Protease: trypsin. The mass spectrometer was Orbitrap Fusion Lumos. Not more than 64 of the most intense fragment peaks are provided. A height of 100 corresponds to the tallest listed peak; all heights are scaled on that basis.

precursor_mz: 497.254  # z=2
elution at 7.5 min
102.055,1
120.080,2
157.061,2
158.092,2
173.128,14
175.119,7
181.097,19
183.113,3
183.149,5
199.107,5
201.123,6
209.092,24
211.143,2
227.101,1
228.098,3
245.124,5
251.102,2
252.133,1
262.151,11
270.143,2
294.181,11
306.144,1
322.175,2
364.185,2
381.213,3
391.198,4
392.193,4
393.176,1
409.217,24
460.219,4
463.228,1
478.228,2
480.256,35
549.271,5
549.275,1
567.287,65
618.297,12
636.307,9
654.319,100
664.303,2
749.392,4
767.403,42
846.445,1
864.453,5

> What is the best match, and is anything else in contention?
EPLSSAFSR
Est. probability: 99%

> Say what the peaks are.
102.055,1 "a1"
120.080,2 "F immonium"
157.061,2 "?"
158.092,2 "y1-NH3"
173.128,14 "int LS-CO"
175.119,7 "y1"
181.097,19 "?"
183.113,3 "int LS-H2O"
183.149,5 "int PL-CO"
199.107,5 "a2"
201.123,6 "int LS"
209.092,24 "b2-H2O"
211.143,2 "int PL"
227.101,1 "b2"
228.098,3 "?"
245.124,5 "y2-NH3"
251.102,2 "?"
252.133,1 "?"
262.151,11 "y2"
270.143,2 "?"
294.181,11 "?"
306.144,1 "int SAF"
322.175,2 "b3-H2O"
364.185,2 "?"
381.213,3 "?"
391.198,4 "?"
392.193,4 "y3-NH3"
393.176,1 "int SSAF"
409.217,24 "y3"
460.219,4 "?"
463.228,1 "y4-NH3"
478.228,2 "?"
480.256,35 "y4"
549.271,5 "?"
549.275,1 "y5-H2O"
567.287,65 "y5"
618.297,12 "?"
636.307,9 "y6-H2O"
654.319,100 "y6"
664.303,2 "?"
749.392,4 "y7-H2O"
767.403,42 "y7"
846.445,1 "y8-H2O"
864.453,5 "y8"

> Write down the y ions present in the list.
y1, y2, y3, y4, y5, y6, y7 and y8.

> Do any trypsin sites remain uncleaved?
None present.